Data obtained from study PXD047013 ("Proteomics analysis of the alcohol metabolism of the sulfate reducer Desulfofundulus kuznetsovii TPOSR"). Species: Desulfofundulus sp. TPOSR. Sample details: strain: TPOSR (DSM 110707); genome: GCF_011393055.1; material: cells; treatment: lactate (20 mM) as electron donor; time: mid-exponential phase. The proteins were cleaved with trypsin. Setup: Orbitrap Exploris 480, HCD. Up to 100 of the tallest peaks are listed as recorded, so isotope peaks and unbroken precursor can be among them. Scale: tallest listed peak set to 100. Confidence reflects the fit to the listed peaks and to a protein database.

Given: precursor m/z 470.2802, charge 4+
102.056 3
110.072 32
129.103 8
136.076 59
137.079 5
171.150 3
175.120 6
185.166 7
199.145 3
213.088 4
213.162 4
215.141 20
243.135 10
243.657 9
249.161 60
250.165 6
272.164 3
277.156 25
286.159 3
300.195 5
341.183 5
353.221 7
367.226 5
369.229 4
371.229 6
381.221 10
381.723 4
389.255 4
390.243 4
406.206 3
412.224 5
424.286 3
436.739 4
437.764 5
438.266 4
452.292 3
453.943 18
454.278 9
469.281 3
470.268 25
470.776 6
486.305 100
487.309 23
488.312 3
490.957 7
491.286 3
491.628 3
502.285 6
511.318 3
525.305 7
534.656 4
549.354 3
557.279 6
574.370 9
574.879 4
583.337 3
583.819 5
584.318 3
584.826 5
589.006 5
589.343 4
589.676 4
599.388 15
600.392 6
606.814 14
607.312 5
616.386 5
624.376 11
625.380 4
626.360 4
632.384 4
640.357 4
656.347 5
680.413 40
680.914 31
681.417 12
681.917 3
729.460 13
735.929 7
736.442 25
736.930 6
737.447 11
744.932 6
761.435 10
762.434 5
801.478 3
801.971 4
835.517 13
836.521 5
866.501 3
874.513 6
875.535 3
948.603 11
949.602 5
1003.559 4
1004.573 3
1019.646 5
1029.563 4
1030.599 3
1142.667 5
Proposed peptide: LYLEPDKALVHIPTLR - very strong
Molecular formula: C88H144N22O23
Monoisotopic mass: 1877.0775 Da
Precursor error: +7.6 ppm
Explained intensity: 72%
Bonds covered: 13 of 15
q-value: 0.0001
Source protein: L-seryl-tRNA(Sec) selenium transferase (selA, A0A1M6J5Z7)
Position in protein: 343-358
Neutral mass: 1877.092 Da
Residues the ladder does not order: P5-D6, T14-L15
Labelled peaks: 175.120 y1+ +R, 389.255 y3+ +TL, 486.305 y4+ +P, 243.657 y4++, 599.388 y5+ +I, 300.195 y5++, 736.442 y6+ +H, 835.517 y7+ +V, 948.603 y8+ +L, 1019.646 y9+ +A, 574.370 y10++ +K, 680.413 y12++ +PD, 453.943 y12+++, 744.932 y13++ +E, 801.478 y14++ +L, 534.656 y14+++, 589.006 y15+++ +Y, 277.156 b2+ +LY, 390.243 b3+ +L, 1142.667 b10+, 640.357 b11++ +H, 735.929 y13-H2O++, 249.161 a2+, 185.166 internal LV-CO, 213.088 internal PD, 213.162 internal LV, 215.141 internal TL, 243.135 internal LE, 341.183 internal PDK, 525.305 internal PDKAL, 624.376 internal PDKALV, 102.056 imm(E), 110.072 imm(H), 136.076 imm(Y), 137.079 imm(Y) M+1, 250.165 a2+ M+1, 454.278 y12+++ M+1, 487.309 y4+ M+1, 488.312 y4+ M+2, 589.343 y15+++ M+1, 589.676 y15+++ M+2, 600.392 y5+ M+1, 625.380 internal PDKALV M+1, 680.914 y12++ M+1, 681.417 y12++ M+2, 681.917 y12++ M+3, 737.447 y6+ M+1, 836.521 y7+ M+1, 949.602 y8+ M+1